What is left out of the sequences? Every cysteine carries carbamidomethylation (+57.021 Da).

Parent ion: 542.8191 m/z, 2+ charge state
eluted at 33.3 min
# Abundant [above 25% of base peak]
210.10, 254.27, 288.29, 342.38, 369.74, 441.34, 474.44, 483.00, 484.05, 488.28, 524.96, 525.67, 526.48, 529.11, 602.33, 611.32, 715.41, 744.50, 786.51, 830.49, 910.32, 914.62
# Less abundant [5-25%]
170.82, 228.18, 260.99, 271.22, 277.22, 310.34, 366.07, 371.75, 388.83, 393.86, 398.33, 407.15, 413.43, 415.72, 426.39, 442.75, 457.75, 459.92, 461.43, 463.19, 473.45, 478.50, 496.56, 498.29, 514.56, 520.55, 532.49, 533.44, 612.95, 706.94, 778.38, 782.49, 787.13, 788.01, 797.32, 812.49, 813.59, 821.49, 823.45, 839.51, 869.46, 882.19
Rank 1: VAGAAIQWLR [99%]
Theoretical neutral mass: 1083.6189 Da
Mass error: +4.4 ppm
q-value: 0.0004
Termini: one end was not made by the enzyme
Fragment annotation: 288.29 y2; 474.44 y3; 602.33 y4; 715.41 y5; 786.51 y6; 393.86 y6^2; 914.62 y8; 457.75 y8^2; 228.18 b3; 611.32 b7; 797.32 b8; 910.32 b9; 210.10 b3-H2O; 271.22 a4 or y2-NH3

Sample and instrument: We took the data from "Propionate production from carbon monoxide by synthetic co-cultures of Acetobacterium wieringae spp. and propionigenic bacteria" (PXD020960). The study covers Acetobacterium wieringae and Anaerotignum neopropionicum DSM 3847. Experimental condition: strain: Acetobacterium wieringae strain JM + Anaerotignum neopropionicum DSM 3847; material: cell pellet; treatment: carbon monoxide with 20 mM acetate; medium: basal medium with 1 mM formate, 0.1 g/L yeast extract, 20 mM acetate, CO/N2/CO2 (50:30:20) headspace; time: day 4; extract: SDS lysate, in-gel trypsin digest; fraction: gel slice 1. The protease here was trypsin. The peptide ions were fragmented by CID; the mass spectrometer was LTQ Orbitrap. Fragment tolerance: 0.5 m/z.